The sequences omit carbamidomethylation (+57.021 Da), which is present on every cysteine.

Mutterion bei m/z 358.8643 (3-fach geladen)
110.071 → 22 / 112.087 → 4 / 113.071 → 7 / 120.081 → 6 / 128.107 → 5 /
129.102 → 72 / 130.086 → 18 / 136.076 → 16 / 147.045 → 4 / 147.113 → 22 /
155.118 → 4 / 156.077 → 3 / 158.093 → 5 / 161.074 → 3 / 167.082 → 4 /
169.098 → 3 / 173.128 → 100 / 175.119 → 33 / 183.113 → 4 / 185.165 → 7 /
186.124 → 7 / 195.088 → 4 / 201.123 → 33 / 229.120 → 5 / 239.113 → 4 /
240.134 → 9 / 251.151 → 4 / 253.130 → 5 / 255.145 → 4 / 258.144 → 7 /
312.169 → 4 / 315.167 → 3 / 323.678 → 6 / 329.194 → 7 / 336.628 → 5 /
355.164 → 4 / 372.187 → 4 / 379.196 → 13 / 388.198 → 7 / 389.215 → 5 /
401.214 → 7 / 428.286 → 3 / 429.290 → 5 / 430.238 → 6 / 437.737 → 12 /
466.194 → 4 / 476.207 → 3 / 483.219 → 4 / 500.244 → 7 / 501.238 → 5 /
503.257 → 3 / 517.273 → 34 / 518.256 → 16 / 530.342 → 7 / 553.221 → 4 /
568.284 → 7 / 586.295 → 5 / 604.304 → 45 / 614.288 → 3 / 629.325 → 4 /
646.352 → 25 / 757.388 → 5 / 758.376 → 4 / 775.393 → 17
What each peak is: a2+ = 173.13, y1-H2O+ = 129.10, b2+ = 201.12, y5+ = 646.35, y1+ = 147.11, y1-NH3+ = 130.09, y6+ = 775.39, y4+ = 518.26, y6-H2O++ = 379.20, y7++ = 437.74, y2-NH3+ = 258.14, y4-H2O+ = 500.24, y6++ = 388.20, y5++ = 323.68, y3+ = 389.22, y6-H2O+ = 757.39, b2-H2O+ = 183.11, y3-NH3+ = 372.19, y5-NH3+ = 629.33, y5-NH3++ = 315.17
Plausible peptides:
1) SLVEKENQK: 99%
Elemental formula: C45H79N13O17; Calculated mass: 1073.5717 Da; Backbone bonds with an ion: 6 of 8; Protein: peptidylprolyl isomerase (Ppig, B2RWT5); Precursor neutral mass: 1073.571 Da; Residues whose order the peaks leave open: S1-L2, N7-Q8

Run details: Derived from Mus musculus. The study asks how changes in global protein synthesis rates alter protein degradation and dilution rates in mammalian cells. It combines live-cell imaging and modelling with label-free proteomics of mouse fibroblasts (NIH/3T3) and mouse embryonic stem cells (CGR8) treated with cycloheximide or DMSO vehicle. FASP digestion (TCEP reduction, iodoacetamide alkylation, trypsin/LysC), C18 StageTip desalting; nanoLC on 50 cm C18 column, 150 min gradient, Orbitrap Exploris 480, data-dependent HCD acquisition, label-free quantification. The peptides come from proteins digested with trypsin. Spectra from Orbitrap Exploris 480, fragmentation method HCD.